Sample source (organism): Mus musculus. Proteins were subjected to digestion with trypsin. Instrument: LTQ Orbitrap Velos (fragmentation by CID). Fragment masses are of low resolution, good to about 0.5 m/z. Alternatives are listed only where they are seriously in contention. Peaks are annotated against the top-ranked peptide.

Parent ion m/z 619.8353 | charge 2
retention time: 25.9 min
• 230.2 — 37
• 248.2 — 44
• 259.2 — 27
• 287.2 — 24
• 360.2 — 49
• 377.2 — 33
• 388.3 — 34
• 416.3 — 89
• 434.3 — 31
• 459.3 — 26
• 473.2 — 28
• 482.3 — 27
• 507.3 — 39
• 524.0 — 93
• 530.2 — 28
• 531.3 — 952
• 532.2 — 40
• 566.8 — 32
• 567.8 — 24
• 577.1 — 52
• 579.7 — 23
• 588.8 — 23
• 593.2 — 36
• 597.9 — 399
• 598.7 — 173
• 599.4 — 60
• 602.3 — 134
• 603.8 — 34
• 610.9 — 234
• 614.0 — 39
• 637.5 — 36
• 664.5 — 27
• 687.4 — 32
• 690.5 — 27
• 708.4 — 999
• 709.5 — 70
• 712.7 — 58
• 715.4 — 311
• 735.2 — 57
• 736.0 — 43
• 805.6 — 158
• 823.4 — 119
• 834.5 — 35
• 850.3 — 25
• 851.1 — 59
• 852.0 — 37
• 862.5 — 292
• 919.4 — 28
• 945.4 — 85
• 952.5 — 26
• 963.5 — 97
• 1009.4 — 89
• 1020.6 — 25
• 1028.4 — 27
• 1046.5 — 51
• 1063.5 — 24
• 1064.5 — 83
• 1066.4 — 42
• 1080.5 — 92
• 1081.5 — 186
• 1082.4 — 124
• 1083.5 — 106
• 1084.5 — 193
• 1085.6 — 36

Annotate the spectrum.
mz,ion
377.2,y3+
637.5,y5+
708.4,y6+
823.4,y7+
952.5,y8+
287.2,b1+
416.3,b2+
531.3,b3+
602.3,b4+
715.4,b5+
862.5,b6+
963.5,b7+
1064.5,b8+
360.2,y3-NH3+
507.3,y4-NH3+
690.5,y6-H2O+
945.4,b7-H2O+
1046.5,b8-H2O+
388.3,a2+
687.4,a5+
610.9,parent-H2O++
532.2,b3+ isotope
709.5,y6+ isotope

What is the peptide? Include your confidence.
1) (tmt)-GEDALFTTR: very high, 99%

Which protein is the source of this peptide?
Translocation protein SEC62 (Sec62, Q8BU14), residues 67 to 75.

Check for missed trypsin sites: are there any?
No, none.

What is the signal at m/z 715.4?
The identity of the m/z 715.4 peak is b5+: the first 5 residues (GEDAL), charge 1+.

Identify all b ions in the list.
b1, b2, b3, b4, b5, b6, b7 and b8.